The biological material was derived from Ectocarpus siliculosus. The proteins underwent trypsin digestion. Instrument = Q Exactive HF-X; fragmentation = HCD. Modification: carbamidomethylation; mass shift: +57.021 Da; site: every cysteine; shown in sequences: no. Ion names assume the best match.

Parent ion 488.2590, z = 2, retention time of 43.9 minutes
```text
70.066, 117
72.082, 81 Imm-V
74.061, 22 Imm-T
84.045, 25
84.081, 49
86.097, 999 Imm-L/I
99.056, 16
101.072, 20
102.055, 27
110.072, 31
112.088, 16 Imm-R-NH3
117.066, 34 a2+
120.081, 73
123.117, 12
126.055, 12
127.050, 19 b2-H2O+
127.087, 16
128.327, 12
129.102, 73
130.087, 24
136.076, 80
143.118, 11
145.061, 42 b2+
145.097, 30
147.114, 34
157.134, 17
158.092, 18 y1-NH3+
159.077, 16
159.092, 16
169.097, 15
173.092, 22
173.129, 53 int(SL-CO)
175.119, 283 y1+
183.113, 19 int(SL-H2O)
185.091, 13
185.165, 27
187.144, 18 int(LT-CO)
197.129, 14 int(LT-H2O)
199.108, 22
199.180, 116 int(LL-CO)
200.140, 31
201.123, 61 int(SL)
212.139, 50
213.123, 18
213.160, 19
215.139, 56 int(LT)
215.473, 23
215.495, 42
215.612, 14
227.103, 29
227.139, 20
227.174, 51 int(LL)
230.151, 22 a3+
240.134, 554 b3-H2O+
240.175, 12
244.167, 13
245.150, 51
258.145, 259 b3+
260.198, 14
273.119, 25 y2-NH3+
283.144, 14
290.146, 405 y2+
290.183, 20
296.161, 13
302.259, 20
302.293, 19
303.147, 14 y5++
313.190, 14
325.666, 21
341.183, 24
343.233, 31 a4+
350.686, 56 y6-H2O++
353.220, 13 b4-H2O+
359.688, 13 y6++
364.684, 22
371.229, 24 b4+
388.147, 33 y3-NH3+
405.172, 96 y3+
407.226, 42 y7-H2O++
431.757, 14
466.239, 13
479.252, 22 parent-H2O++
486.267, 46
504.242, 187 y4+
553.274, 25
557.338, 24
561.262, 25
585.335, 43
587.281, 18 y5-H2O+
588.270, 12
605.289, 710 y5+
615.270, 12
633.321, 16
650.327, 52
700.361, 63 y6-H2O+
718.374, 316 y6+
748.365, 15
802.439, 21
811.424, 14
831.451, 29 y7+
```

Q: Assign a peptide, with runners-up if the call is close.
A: {"GSLLTVDDR": "firm"}

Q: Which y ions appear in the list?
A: y1, y2, y3, y4, y5, y6 and y7.

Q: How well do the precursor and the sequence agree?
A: Calculated m/z: 488.2589; error: +0.2 ppm.

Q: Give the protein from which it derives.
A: Apyrase family protein (Esi_0055_0091, D7G4A7), residues 151 to 159.